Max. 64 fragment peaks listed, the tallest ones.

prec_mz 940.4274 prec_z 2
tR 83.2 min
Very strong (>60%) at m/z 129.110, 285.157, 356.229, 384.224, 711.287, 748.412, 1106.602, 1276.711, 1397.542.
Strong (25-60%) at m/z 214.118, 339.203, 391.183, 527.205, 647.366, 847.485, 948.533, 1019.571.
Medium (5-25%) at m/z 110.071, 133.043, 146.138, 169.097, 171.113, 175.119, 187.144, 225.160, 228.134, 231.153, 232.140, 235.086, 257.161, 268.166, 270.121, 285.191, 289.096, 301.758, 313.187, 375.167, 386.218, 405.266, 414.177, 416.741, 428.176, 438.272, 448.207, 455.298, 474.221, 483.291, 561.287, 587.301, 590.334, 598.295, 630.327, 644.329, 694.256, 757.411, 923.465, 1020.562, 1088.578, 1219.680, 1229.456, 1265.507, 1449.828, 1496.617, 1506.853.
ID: GGVAVVPASGDC(+57.02)VPSPC(+57.02)HN (confidence 90%)
Mods: carbamidomethylation on C12 and carbamidomethylation on C17; Formula: C77H122N24O27S2; Theoretical neutral mass: 1878.8353 Da; Precursor mass error: +2.6 ppm; Intensity explained: 37%; Protein: Brevican core protein (BCAN, Q96GW7); Protein positions: 639-657; Measured neutral mass: 1878.840 Da; Peptide ends: one end was not made by the enzyme; Order taken from the database: G1-V3, P7-A8, S9-V13, P14-S15, P16-C17, H18-N19
Assigned peaks: 110.071 = H immonium, 133.043 = C(cam) immonium, 214.118 = b3, 228.134 = int GVA, 257.161 = a4, 268.166 = int VPA, 270.121 = y2, 285.157 = b4, 356.229 = a5, 384.224 = b5, 428.176 = int PASGD, 455.298 = a6, 483.291 = b6, 527.205 = y4, 694.256 = y6-NH3, 711.287 = y6, 1229.456 = y11, 1397.542 = y13, 1496.617 = y14

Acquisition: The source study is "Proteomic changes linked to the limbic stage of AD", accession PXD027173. The sample was prepared from Homo sapiens. Experimental condition: material: brain tissue, entorhinal cortex; clinical group: Alzheimer's disease (Braak stage III-IV); extract: NAS-d3 chemical acetylation, unenriched peptides (global proteome and acetylome). Proteolysis: trypsin. Instrument = Q Exactive HF; fragmentation = HCD.